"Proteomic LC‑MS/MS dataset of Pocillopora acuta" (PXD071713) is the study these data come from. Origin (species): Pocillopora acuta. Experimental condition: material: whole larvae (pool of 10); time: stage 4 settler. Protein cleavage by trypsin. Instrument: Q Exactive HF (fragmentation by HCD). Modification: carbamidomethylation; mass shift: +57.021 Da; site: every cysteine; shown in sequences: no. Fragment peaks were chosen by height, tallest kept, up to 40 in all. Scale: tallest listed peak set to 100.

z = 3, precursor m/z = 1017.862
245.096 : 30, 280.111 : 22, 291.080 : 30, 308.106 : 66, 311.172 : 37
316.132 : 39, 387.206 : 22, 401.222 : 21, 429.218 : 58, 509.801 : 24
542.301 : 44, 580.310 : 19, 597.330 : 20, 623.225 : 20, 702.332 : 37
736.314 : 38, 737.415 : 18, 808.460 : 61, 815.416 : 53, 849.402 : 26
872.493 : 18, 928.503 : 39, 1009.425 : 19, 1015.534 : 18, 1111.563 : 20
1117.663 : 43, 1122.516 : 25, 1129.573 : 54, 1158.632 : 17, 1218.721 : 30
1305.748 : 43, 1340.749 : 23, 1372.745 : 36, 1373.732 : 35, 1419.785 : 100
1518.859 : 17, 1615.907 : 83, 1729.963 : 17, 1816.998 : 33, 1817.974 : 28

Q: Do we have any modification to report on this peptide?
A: Modified: yes (oxidation on M4).

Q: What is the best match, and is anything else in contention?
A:
- FCPM[Oxidation]AIICIISNPVNSTVPIASEVFKK	99%

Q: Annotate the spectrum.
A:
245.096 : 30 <int(PM[Oxidation])>, 280.111 : 22 <a2+>, 291.080 : 30 <?>, 308.106 : 66 <b2+>, 311.172 : 37 <int(NPV)>
316.132 : 39 <int(PM[Oxidation]A)>, 387.206 : 22 <int(IIC)>, 401.222 : 21 <?>, 429.218 : 58 <int(PM[Oxidation]AI)>, 509.801 : 24 <y9++>
542.301 : 44 <int(PM[Oxidation]AII)>, 580.310 : 19 <?>, 597.330 : 20 <?>, 623.225 : 20 <b5+>, 702.332 : 37 <int(PM[Oxidation]AIIC)>
736.314 : 38 <b6+>, 737.415 : 18 <y6+>, 808.460 : 61 <y7+>, 815.416 : 53 <?>, 849.402 : 26 <b7+>
872.493 : 18 <?>, 928.503 : 39 <?>, 1009.425 : 19 <b8+>, 1015.534 : 18 <?>, 1111.563 : 20 <?>
1117.663 : 43 <y10+>, 1122.516 : 25 <b9+>, 1129.573 : 54 <?>, 1158.632 : 17 <y21++>, 1218.721 : 30 <y11+>
1305.748 : 43 <y12+>, 1340.749 : 23 <y25-CH4SO++>, 1372.745 : 36 <y25++>, 1373.732 : 35 <?>, 1419.785 : 100 <y13+>
1518.859 : 17 <y14+>, 1615.907 : 83 <y15+>, 1729.963 : 17 <y16+>, 1816.998 : 33 <y17+>, 1817.974 : 28 <?>

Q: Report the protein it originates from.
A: Malate dehydrogenase (pdam_00012092, A0A3M6UR55, Pocillopora damicornis), residues 133 to 159 (not unique: other genes encoding it, 1).

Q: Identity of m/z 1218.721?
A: m/z 1218.721 = y11+; the last 11 residues (TVPIASEVFKK), charge 1+.

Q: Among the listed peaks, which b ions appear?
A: b2, b5, b6, b7, b8 and b9.